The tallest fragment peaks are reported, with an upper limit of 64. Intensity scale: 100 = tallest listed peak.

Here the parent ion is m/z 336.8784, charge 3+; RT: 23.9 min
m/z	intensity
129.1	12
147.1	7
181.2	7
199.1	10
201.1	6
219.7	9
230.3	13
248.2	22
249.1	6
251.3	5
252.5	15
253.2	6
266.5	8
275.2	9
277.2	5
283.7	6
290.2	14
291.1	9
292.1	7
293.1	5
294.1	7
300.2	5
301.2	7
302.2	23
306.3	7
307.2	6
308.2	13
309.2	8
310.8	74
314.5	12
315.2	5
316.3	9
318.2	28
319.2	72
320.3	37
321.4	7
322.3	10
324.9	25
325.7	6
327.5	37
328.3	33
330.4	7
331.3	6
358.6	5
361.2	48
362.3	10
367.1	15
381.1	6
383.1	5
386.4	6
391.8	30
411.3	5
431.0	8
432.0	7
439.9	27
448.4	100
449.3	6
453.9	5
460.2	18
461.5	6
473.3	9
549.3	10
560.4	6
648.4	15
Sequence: LIHGQVITK
ID confidence: 0.99
Next best: -
Mods: none | Monoisotopic mass: 1007.6128 Da | Share of listed intensity explained: 32% | Cleavages seen: 6 of 8 | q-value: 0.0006 | Protein match: PTS system mannose/fructose/sorbose transporter subunit IIB (sorB_2, A0AAX3H3L5) | Protein positions: 13-21 | Measured neutral mass: 1007.613 Da | Order not shown by the fragments: H3-Q5
Marked peaks:
* 129.1 = y1-H2O+
* 147.1 = y1+
* 199.1 = a2+
* 248.2 = y2+
* 275.2 = b5++
* 324.9 = b6++
* 361.2 = y3+
* 362.3 = y3+ isotope
* 391.8 = y7++
* 448.4 = y8++
* 460.2 = y4+
* 549.3 = b5+
* 648.4 = b6+

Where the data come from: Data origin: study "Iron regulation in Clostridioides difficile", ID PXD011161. Source organism: Clostridioides difficile 050-P50-2011. Proteolytic enzyme: trypsin. Mass spectrometer LTQ Orbitrap Elite, fragmentation CID. The fragment scans are low resolution (about ±0.5 m/z).